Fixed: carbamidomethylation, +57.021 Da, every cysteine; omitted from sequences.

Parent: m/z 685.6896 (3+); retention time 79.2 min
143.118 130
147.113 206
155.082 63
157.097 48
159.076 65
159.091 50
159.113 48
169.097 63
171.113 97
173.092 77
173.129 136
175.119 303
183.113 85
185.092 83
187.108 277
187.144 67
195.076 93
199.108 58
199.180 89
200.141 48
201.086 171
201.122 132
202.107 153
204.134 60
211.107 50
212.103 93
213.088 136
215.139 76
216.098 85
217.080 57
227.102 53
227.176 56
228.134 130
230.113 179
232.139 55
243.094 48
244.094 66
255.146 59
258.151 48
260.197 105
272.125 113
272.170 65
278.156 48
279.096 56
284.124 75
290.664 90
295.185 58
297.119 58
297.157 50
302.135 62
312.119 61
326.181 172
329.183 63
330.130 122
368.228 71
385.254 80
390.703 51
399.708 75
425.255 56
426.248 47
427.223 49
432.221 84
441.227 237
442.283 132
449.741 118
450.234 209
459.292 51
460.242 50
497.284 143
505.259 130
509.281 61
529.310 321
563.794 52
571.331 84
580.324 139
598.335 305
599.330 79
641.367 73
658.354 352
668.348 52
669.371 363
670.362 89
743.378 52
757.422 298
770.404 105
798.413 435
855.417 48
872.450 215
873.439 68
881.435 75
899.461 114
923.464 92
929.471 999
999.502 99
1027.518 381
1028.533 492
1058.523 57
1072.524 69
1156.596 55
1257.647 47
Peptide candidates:
1) RTPAATAETQVGDVESGPLR (confidence 99%)
Mods: none
Chemical formula: C85H143N27O32
Explained intensity: 64%
Backbone bonds with an ion: 15 of 19
Protein match: TLC domain-containing protein fld-1 (fld-1, G5EF48)
Organism: Caenorhabditis elegans
Assignments: int GP at 155.082; int VG at 157.097; int PA at 169.097; int TP-CO at 171.113; int AT at 173.092; y1 at 175.119; int TP at 199.108; int QV-CO at 200.141; int AE at 201.086; int TQ-H2O at 212.103; int ES at 217.080; int QV at 228.134; int TQ at 230.113; int VGD at 272.125; int TAE-H2O at 284.124; b6-H2O++ at 290.664; int TAE at 302.135; b7-H2O++ at 326.181; int TQV at 329.183; y3-NH3 at 368.228; y3 at 385.254; b8-H2O++ at 390.703; b8++ at 399.708; y4-NH3 at 425.255; b4 at 426.248; b9-H2O++ at 441.227; y4 at 442.283; b9++ at 450.234; b5 at 497.284; b10-H2O++ at 505.259; y5 at 529.310; b11++ at 563.794; b6-H2O at 580.324; b6 at 598.335; y6 at 658.354; b7 at 669.371; y7 at 757.422; b8 at 798.413; y8-NH3 at 855.417; y8 at 872.450; b9 at 899.461; y9 at 929.471; b10 at 1027.518; y10 at 1028.533; y11 at 1156.596; y12 at 1257.647

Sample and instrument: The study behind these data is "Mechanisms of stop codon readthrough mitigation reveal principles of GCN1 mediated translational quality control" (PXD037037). The study's record names Caenorhabditis elegans and Homo sapiens. The proteins underwent trypsin digestion. Spectra were acquired by HCD fragmentation; the instrument was Q Exactive HF.